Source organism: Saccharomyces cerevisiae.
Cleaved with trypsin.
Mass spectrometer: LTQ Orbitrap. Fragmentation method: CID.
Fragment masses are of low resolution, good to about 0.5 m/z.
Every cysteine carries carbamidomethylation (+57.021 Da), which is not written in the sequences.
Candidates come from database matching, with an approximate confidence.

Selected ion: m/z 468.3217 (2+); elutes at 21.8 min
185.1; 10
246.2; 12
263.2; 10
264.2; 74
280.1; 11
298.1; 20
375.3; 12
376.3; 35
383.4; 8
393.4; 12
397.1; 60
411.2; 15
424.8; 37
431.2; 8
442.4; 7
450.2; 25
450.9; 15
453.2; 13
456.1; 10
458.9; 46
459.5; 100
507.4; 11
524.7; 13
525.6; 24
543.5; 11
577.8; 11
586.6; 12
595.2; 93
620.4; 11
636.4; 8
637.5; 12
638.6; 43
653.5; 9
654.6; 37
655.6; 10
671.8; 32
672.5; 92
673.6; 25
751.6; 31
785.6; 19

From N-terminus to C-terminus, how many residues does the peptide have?
The peptide has 8 residues.

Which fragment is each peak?
264.2 y2+ +LK(+4), 393.4 y3+ +E, 525.6 y4+ +K(+4), 638.6 y5+ +I, 751.6 y6+ +I, 424.8 y7++ +P, 185.1 b2+ +SP, 298.1 b3+ +I, 411.2 b4+ +I, 543.5 b5+ +K(+4), 672.5 b6+ +E, 785.6 b7+ +L, 246.2 y2-H2O+, 375.3 y3-H2O+, 263.2 y4++ or b5-H2O++, 376.3 y6++ or y3-NH3+, 459.5 precursor-H2O++, 673.6 b6+ iso1

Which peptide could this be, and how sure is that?
SPIIK(+4)ELK(+4)
Confidence: near certain
Other candidates: -